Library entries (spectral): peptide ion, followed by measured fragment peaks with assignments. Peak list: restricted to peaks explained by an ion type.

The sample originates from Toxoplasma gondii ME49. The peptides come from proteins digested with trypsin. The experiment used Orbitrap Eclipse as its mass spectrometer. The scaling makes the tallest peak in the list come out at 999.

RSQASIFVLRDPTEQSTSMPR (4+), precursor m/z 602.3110
120.080	421	imm(F)
175.119	148	y1
255.145	191	y2-NH3
272.172	243	y2
403.213	124	y3
490.246	602	y4
512.260	210	b5-H2O
530.270	510	b5
579.839	148	b10^2
591.294	495	y5
615.359	233	a6
637.358	552	b11^2
643.353	680	b6
678.326	724	y6
727.401	306	b13-H2O^2
736.404	323	b13^2
759.372	213	y13^2
790.423	336	b7
800.926	999	b14^2
806.387	248	y7
808.908	245	y14^2
864.949	357	b15^2
882.444	266	y15^2
882.945	425	y15^2 isotope
899.461	152	b16-H2O^2
Posterior probability: 99%

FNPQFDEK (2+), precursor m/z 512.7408
84.044	100	imm(E-H2O)
84.080	165	imm(K-NH3)
102.055	109	imm(E)
120.080	999	imm(F)
129.102	187	y1-H2O
130.086	70	y1-NH3
147.113	131	y1
226.119	223	int. PQ
234.124	77	a2
245.092	222	b2-NH3
258.145	120	y2-H2O
262.118	193	b2
276.155	155	y2
373.189	71	int. PQF
382.185	281	y6^2
488.214	246	int. PQFD
538.252	250	y4
763.362	954	y6
Posterior probability: 99%

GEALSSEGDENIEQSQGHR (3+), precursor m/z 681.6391
159.076	520	a2
175.119	284	y1
187.071	865	b2
201.124	251	int. LS
215.138	468	int. IE-CO
243.132	377	int. IE
258.109	793	b3
353.186	214	b4-H2O
369.199	317	y3
584.295	364	y5
685.309	381	y12^2
712.352	547	y6
827.859	257	y15-H2O^2
836.861	684	y15^2
841.395	999	y7
954.472	281	y8
1068.510	298	y9
1369.598	291	y12
Posterior probability: 99%

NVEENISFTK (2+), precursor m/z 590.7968
120.081	37	imm(F)
129.102	32	y1-H2O
147.113	44	y1
186.124	938	a2
201.123	34	int. IS
214.119	217	b2
228.134	23	int. NI
229.118	28	int. VE
248.161	77	y2
343.162	56	b3
355.125	49	int. EEN-H2O
373.136	58	int. EEN
395.229	101	y3
482.261	256	y4
595.345	71	y5
709.387	136	y6
820.421	51	y7-H2O
838.429	285	y7
949.461	177	y8-H2O
967.470	999	y8
1066.541	30	y9
Posterior probability: 99%

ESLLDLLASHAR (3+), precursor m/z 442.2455
102.055	53	a1
110.071	69	imm(H)
173.128	93	int. SL-CO
175.119	122	y1
183.113	48	int. SL-H2O
189.087	52	a2
192.111	35	y3^2
199.071	88	b2-H2O
199.180	170	int. LL-CO
201.123	426	int. SL
227.175	73	int. LL
229.118	325	int. LD
235.627	48	y4^2
246.156	60	y2
271.145	73	y5^2
312.156	62	b3-H2O
327.688	138	y6^2
342.202	215	int. LLD
383.215	97	y3
384.230	87	y7^2
470.247	407	y4
498.285	84	y9^2
523.273	44	y5-H2O
524.258	41	y5-NH3
541.284	999	y5
637.340	41	y6-NH3
654.367	584	y6
767.451	162	y7
882.476	233	y8
995.557	38	y9
Posterior probability: 99%

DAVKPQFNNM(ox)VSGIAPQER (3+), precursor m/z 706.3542
175.119	179	y1
187.071	112	b2
286.140	73	b3
507.756	126	b9^2
572.270	66	b10-H2O^2
581.273	205	b10^2
600.312	364	y5
713.396	82	y6
770.415	409	y7
786.425	70	b7
857.449	999	y8
882.446	125	b8-H2O
956.519	264	y9
1014.507	107	b9
Posterior probability: 99%